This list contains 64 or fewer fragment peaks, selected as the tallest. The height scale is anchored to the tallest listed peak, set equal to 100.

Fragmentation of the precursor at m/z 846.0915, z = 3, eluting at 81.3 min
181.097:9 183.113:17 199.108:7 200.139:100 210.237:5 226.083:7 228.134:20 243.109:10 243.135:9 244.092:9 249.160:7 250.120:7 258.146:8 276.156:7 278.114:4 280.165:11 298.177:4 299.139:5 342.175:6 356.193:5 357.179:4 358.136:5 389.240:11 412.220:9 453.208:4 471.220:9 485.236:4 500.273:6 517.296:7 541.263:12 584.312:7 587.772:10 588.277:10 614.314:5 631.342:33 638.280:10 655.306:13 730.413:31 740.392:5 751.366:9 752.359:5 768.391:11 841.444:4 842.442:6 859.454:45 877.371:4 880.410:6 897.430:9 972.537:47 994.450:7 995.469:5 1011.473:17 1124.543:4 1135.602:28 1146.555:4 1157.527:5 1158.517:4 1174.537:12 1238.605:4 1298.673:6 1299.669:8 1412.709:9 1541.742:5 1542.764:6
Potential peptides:
  NIPTVNENLENYYLEVNQLEK	99%
Monoisotopic mass: 2535.2493 Da; Precursor error: +1.3 ppm; Cleavages seen: 13 of 20; Source protein: Lumican (LUM, P51884); Organism: Homo sapiens; Neutral mass: 2535.253 Da
Peak assignments:
181.097: internal PT-H2O
199.108: internal PT
200.139: a2
226.083: internal NE-H2O
228.134: b2
243.109: internal NQ
243.135: internal LE
244.092: internal NE
250.120: internal NY-CO
258.146: y2-H2O
276.156: y2
278.114: internal NY
280.165: internal PTV-H2O
298.177: internal PTV
342.175: internal VNQ
356.193: internal NQL
357.179: internal ENL
358.136: internal NEN
389.240: y3
412.220: internal PTVN
471.220: internal NENL
485.236: internal NQLE
500.273: y4-NH3
517.296: y4
541.263: internal PTVNE
614.314: y5-NH3
631.342: y5
655.306: internal PTVNEN
730.413: y6
740.392: a7
751.366: b7-NH3
768.391: b7
841.444: y7-H2O
859.454: y7
972.537: y8
1135.602: y9
1146.555: y19-NH3²⁺
1238.605: b11
1298.673: y10
1299.669: y10 iso1
1412.709: y11
1541.742: y12

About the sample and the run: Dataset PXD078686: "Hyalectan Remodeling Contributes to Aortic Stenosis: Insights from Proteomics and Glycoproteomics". Sampled organism(s): Homo sapiens. Sample conditions: material: aortic valve leaflet; extract: 4 M guanidine hydrochloride extract (core matrisome), deglycosylated. Proteins were subjected to digestion with trypsin. Setup: Q Exactive HF, HCD.